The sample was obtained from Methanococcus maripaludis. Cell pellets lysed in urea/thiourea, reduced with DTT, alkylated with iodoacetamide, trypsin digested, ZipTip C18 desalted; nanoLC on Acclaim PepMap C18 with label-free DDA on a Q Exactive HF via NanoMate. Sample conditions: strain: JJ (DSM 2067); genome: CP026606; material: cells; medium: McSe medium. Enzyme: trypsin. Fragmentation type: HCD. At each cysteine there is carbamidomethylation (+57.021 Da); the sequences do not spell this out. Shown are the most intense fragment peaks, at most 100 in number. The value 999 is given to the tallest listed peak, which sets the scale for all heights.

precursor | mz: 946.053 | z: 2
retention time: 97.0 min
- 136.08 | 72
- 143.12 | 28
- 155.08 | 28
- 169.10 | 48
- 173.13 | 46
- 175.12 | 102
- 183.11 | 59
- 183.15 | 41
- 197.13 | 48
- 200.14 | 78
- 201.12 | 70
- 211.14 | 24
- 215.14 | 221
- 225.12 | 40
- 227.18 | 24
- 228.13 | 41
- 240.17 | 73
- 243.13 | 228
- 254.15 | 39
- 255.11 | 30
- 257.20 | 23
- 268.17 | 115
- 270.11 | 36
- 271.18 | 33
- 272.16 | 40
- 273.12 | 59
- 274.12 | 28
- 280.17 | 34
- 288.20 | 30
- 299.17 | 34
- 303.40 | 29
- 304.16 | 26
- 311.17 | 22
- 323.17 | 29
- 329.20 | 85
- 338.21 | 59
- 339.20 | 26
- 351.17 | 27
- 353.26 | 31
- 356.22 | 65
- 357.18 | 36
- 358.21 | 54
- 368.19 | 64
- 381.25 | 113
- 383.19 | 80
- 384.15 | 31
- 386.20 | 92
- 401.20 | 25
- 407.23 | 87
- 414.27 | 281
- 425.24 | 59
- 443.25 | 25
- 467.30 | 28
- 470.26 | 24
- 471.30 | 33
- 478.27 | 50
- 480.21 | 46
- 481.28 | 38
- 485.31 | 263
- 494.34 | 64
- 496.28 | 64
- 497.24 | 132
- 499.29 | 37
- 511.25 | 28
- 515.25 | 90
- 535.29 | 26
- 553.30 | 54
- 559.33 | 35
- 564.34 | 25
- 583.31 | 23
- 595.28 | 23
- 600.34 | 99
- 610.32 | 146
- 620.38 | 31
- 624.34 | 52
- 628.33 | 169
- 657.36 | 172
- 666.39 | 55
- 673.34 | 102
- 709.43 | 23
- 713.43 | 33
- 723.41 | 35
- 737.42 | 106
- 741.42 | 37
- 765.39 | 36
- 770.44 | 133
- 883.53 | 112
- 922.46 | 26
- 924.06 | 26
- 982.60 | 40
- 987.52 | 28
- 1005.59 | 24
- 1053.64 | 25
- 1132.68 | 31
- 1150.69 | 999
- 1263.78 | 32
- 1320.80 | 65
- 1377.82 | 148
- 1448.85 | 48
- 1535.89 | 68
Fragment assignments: 1150.69 is y12; 414.27 is y4; 485.31 is y5; 243.13 is b2; 215.14 is a2; 657.36 is y7; 628.33 is b7; 1377.82 is y15; 610.32 is b7-H2O; 770.44 is y8; 268.17 is GIP internal; 381.25 is IPAV internal; 883.53 is y9; 600.34 is y6; 201.12 is LS internal; 1535.89 is y17; 356.22 is b3; 1320.80 is y14; 496.28 is b5-H2O; 494.34 is PAVII internal; 183.11 is LS-H2O internal; 273.12 is SAGG internal; 425.24 is b4-H2O; 338.21 is b3-H2O; 553.30 is b6-H2O; 169.10 is PA internal; 1448.85 is y16; 173.13 is LS-CO internal; 183.15 is IP-CO internal; 228.13 is GGI internal; 272.16 is LSA internal; 982.60 is y10; 225.12 is b2-H2O; 254.15 is LSA-H2O internal; 741.42 is b8; 357.18 is IGDA internal; 723.41 is b8-H2O; 299.17 is AGGI internal; 713.43 is a8; 1263.78 is y13; 1132.68 is y12-H2O; 155.08 is PG internal; 339.20 is GIPA internal; 443.25 is b4; 1053.64 is y11; 211.14 is IP internal; 227.18 is IL internal; 583.31 is y6-NH3
Call: EILSAGGIPAVIIGDAPGIK (confidence 99%)
Formula: C86H147N21O26 | Monoisotopic mass: 1890.0826 Da | Share of listed intensity explained: 66% | Backbone bonds with an ion: 15 of 19 | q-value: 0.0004 | From protein: F420-dependent methylenetetrahydromethanopterin dehydrogenase (mtd, Q6M099) | Location: 81-100 | Organism: Methanococcus maripaludis | Observed mass: 1890.091 Da | Stretches of unproven order: E1-I2, P17-K20